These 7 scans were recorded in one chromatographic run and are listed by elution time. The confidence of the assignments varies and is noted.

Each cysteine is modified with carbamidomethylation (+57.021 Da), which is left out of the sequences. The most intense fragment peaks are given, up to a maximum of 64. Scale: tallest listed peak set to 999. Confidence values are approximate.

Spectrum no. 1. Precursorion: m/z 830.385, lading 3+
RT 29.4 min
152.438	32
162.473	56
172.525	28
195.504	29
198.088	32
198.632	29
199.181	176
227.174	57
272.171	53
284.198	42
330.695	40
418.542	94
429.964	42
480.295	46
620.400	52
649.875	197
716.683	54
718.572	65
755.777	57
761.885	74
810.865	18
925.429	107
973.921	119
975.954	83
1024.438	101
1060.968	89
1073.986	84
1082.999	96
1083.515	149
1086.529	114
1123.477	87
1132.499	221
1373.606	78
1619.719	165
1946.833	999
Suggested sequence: ILGSATPDDTPQERPNSDRS[Phospho]PR, probability 70% or ILGSATPDDTPQERPNS[Phospho]DRSPR, probability 15% or ILGSATPDDT[Phospho]PQERPNSDRSPR, probability 5%
The doubt is over which residue is modified.
Neutral mass: 2488.133 Da
Peaks accounted for (top candidate): {"y16": 1946.833, "a2": 199.181, "y13": 1619.719, "y16 2+": 973.921, "y17 2+": 1024.438, "y20-H3PO4 2+": 1082.999, "y20-NH3 2+": 1123.477, "b2": 227.174, "y2": 272.171, "b3": 284.198}

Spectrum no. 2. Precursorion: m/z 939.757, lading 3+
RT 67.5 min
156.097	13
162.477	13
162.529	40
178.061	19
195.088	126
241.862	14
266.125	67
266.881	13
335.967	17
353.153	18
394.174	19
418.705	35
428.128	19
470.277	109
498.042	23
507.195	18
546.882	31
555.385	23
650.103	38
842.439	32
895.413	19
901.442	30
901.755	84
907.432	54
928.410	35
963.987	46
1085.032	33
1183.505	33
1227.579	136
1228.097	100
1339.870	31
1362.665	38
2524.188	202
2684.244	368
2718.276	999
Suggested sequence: GHASES[Phospho]NEEITSPACLDGLNRPVQR, probability 75% or GHAS[Phospho]ESNEEITSPACLDGLNRPVQR, probability 10%
The doubt is over which residue is modified.
Protein match: Phospholipid phosphatase-related protein type 3 (plppr3, A0A6P6QAI1); Residues: 317-341; Neutral mass: 2816.249 Da
Peaks accounted for (top candidate): {"y22-H3PO4 2+": 1227.579, "b2": 195.088, "y8 2+": 470.277, "b3": 266.125, "y19 2+": 1085.032, "y15 2+": 842.439, "b4": 353.153}

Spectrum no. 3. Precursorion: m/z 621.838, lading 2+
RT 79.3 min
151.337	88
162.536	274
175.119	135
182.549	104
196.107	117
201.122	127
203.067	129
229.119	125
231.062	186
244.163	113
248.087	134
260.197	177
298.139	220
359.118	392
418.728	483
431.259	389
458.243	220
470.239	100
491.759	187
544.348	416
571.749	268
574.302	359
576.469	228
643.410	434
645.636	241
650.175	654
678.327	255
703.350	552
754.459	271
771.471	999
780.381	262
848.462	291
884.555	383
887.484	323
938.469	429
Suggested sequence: DDQIQVIGNLK, probability 99%
Elemental formula: C53H91N15O19; Intensity explained: 38%; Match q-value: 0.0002; Neutral mass: 1241.661 Da
Peaks accounted for: {"y7": 771.471, "y6": 643.410, "y5": 544.348, "b3": 359.118, "y4": 431.259, "y8": 884.555, "y7-NH3": 754.459, "b2": 231.062, "y2": 260.197, "a2": 203.067}

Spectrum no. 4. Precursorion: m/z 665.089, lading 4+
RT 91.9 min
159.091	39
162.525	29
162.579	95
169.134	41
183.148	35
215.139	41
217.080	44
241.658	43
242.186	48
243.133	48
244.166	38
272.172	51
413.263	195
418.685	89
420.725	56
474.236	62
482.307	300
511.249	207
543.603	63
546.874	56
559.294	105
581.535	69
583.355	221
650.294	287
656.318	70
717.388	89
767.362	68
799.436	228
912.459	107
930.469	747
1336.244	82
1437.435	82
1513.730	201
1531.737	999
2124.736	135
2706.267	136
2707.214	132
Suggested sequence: LELKPIDKS[Phospho]PESNPVMTDTPIPR, probability 85% or LELKPIDKSPES[Phospho]NPVMTDTPIPR, probability 5%
The doubt is over which residue is modified.
Elemental formula: C113H190N29O40PS; Intensity explained: 64%; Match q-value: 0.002; Protein match: Neogenin-like isoform X1 (LOC113051797, A0A6P6KHK8); Residues: 1169-1191; Neutral mass: 2656.327 Da
Peaks accounted for (top candidate): {"b13": 1531.737, "y8": 930.469, "y4": 482.307, "y7": 799.436, "y5": 583.355, "b13 3+": 511.249, "b13-H2O": 1513.730, "y8-H2O": 912.459, "b13-H3PO4 2+": 717.388, "b14 3+": 543.603, "y2": 272.172, "internal-LK": 242.186, "b2": 243.133, "internal-ES": 217.080, "y4 2+": 241.658, "a2": 215.139}

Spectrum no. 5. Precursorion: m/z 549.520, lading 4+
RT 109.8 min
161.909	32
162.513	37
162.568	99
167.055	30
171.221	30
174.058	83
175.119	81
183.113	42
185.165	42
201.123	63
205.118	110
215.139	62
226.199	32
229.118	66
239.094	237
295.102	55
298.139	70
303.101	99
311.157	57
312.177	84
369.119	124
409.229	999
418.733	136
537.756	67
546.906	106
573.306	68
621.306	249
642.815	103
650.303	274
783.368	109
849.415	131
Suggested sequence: [Acetyl]-MEVIEDSHLHLEVPDPHR, probability 90%
Elemental formula: C95H147N27O31S; Intensity explained: 54%; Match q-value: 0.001; Protein match: Caveolae-associated protein 1-like (LOC113066125, A0A6P6MAL9); Residues: 1-18; Neutral mass: 2194.051 Da
Peaks accounted for: {"y3": 409.229, "y5": 621.306, "y7": 849.415, "y3 2+": 205.118, "b2": 303.101, "y2": 312.177, "b1": 174.058, "y1": 175.119, "internal-EV": 229.118, "internal-EV-CO": 201.123, "y5 2+": 311.157}

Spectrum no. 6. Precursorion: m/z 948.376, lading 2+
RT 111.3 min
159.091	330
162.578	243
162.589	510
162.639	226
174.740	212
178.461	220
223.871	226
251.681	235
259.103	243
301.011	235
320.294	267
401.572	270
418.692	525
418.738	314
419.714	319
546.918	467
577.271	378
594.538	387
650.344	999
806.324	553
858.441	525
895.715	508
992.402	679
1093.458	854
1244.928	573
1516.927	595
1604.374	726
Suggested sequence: NSGADGWDTWDNDWEK, probability 90%
Elemental formula: C82H106N22O31; Intensity explained: 26%; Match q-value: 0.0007; Protein match: ADP-ribosylation factor GTPase-activating protein 1 (arfgap1, A0A6P6MJK0); Residues: 361-376; Neutral mass: 1894.737 Da
Peaks accounted for: {"y8": 1093.458, "y7": 992.402, "y6": 806.324, "y4": 577.271, "imm(W)": 159.091, "b3": 259.103}

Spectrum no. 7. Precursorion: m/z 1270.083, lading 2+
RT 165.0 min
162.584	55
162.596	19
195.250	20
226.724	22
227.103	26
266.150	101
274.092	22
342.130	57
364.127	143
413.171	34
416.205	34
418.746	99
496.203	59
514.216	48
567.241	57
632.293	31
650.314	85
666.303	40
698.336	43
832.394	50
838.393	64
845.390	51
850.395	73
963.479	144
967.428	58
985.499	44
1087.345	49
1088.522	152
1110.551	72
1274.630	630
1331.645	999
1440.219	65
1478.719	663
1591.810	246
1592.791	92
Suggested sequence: S[Phospho]PVPEDATALFGPPLETAFDEQK, probability 90%
Elemental formula: C111H168N25O41P; Intensity explained: 79%; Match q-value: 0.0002; Protein match: SH3-containing GRB2-like protein 3-interacting protein 1 isoform X1 (sgip1a, A0A6P6PIR6); Residues: 218-240; Neutral mass: 2538.151 Da
Peaks accounted for: {"y12": 1331.645, "y13": 1478.719, "y11": 1274.630, "y14": 1591.810, "y20 2+": 1088.522, "b10-H3PO4": 963.479, "b3": 364.127, "b3-H3PO4": 266.150, "b9-H3PO4": 850.395, "b11-H3PO4": 1110.551, "y7": 838.393, "y8": 967.428, "internal-PED": 342.130, "internal-PEDAT": 514.216, "y5": 666.303, "internal-PE": 227.103}

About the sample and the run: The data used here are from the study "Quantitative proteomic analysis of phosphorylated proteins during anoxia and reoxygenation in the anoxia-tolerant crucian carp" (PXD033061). The origin of the sample is Carassius carassius. Sample conditions: material: brain; extract: phosphopeptides (TiO2 enrichment). Peptides were generated by digestion with trypsin. The experiment used Q Exactive as its mass spectrometer.